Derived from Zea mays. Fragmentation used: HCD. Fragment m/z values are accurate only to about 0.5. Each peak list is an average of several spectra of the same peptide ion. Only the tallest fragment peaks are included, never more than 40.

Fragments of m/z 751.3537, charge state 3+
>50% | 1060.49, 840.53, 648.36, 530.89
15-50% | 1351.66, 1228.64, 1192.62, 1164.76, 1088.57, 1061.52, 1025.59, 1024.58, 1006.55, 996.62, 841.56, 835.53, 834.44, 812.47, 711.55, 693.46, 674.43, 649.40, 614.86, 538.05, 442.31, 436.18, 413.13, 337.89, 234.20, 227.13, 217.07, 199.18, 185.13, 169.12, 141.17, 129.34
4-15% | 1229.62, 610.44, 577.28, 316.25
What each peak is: y2 = 234.20, y4 = 436.18, y6 = 648.36, y7 = 834.44, y9 = 1060.49, y9²⁺ = 530.89, y11 = 1228.64, y11²⁺ = 614.86, b4 = 442.31, b6 = 610.44, b7 = 711.55, b8 = 840.53, b10 = 1024.58, b12 = 1192.62, b7-H2O = 693.46, b10-H2O = 1006.55, a8 = 812.47, y6 M+1 = 649.40, y7 M+1 = 835.53, b8 M+1 = 841.56, b10 M+1 = 1025.59, y9 M+1 = 1061.52, y11 M+1 = 1229.62
Suggested sequence: LGRDPATEPSPAPEWPDSDSK
Estimated probability: 99%
Modified residues: none
Explained intensity: 72%
Bonds covered: 10 of 20
Order not shown by the fragments: L1-D4, P5-A6, P9-S10, P11-A12, P13-E14, P16-D17, S18-D19, S20-K21